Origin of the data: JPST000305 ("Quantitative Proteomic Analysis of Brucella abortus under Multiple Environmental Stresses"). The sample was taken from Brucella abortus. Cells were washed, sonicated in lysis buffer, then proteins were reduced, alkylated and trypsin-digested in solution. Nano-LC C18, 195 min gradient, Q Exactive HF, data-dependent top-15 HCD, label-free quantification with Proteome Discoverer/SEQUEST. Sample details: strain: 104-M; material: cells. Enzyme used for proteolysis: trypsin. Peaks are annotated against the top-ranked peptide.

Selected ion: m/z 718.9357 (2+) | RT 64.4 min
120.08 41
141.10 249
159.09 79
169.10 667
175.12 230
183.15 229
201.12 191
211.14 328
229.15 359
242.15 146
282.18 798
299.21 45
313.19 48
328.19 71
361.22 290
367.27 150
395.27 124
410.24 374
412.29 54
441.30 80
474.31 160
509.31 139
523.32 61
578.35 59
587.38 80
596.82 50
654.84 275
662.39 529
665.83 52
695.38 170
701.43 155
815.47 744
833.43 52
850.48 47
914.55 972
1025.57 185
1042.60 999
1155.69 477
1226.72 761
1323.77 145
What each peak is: 175.12 y(1); 361.22 y(3); 474.31 y(4); 587.38 y(5); 701.43 y(6); 815.47 y(7); 914.55 y(8); 1042.60 y(9); 1155.69 y(10); 578.35 y(10)++; 1226.72 y(11); 1323.77 y(12); 662.39 y(12)++; 211.14 b(2); 282.18 b(3); 395.27 b(4); 523.32 b(5); 850.48 b(8); 1025.57 y(9)-NH3; 183.15 a(2); 367.27 a(4); 141.10 int PA-CO; 169.10 int PA; 201.12 int LS; 242.15 int LQ; 313.19 int ALQ; 410.24 int PALQ; 509.31 int PALQV
Best candidate: IPALQVNNLLSVR, 99%
Formula: C64H113N19O18
Monoisotopic mass: 1435.8511 Da
Precursor error: +4.0 ppm
Explained intensity: 88%
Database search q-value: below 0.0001
Order not shown by the fragments: S11-V12